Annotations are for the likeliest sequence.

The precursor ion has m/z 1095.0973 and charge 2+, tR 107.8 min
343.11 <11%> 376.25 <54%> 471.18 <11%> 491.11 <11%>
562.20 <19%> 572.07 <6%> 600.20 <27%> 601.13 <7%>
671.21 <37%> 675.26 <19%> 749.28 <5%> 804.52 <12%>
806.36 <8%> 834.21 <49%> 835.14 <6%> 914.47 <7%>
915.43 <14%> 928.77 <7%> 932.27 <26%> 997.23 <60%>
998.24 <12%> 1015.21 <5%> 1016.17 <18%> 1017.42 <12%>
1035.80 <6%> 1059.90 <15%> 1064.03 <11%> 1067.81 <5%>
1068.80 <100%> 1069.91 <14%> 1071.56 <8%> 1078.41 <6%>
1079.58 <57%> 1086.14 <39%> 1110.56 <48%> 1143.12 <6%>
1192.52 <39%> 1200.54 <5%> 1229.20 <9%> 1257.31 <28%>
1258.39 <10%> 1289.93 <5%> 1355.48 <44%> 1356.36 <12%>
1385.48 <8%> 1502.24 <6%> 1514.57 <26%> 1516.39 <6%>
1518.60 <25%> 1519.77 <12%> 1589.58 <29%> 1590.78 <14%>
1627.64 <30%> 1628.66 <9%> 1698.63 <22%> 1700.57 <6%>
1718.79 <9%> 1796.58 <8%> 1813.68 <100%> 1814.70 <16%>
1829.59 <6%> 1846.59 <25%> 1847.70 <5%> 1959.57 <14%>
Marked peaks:
- 376.25: y1
- 491.11: y2
- 562.20: y3
- 675.26: y4
- 804.52: y5
- 932.27: y6
- 1079.58: y7
- 1192.52: y8
- 1355.48: y9
- 1518.60: y10
- 1589.58: y11
- 1718.79: y12
- 1846.59: y13
- 343.11: b1
- 471.18: b2
- 600.20: b3
- 671.21: b4
- 834.21: b5
- 997.23: b6
- 1110.56: b7
- 1257.31: b8
- 1385.48: b9
- 1514.57: b10
- 1627.64: b11
- 1698.63: b12
- 1813.68: b13
- 914.47: y6-H2O
- 1700.57: y12-H2O
- 1829.59: y13-NH3
- 1796.58: b13-NH3
- 572.07: a3
- 806.36: a5
- 1086.14: parent-H2O++
- 601.13: b3 iso1
- 835.14: b5 iso1
- 998.24: b6 iso1
- 1258.39: b8 iso1
- 1356.36: y9 iso1
- 1519.77: y10 iso1
- 1628.66: b11 iso1
- 1814.70: b13 iso1
- 1847.70: y13 iso1
What it could be:
- (+229.16)-LQEAYYIFQELADK(+229.16) (very strong, 99%)
Molecular formula: C97[13C]8H159N19[15N]2O29 | Theoretical neutral mass: 2188.1822 Da | Error: -1.0 ppm | Share of listed intensity explained: 78% | Bond coverage: 13 of 13 | Source protein: Coatomer subunit epsilon (Cope, O89079)

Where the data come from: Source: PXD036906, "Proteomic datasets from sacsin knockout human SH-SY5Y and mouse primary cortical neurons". Species of origin: Mus musculus. Cleavage enzyme: trypsin. The experiment used CID for fragmentation. Fragment masses are of low resolution, good to about 0.5 m/z.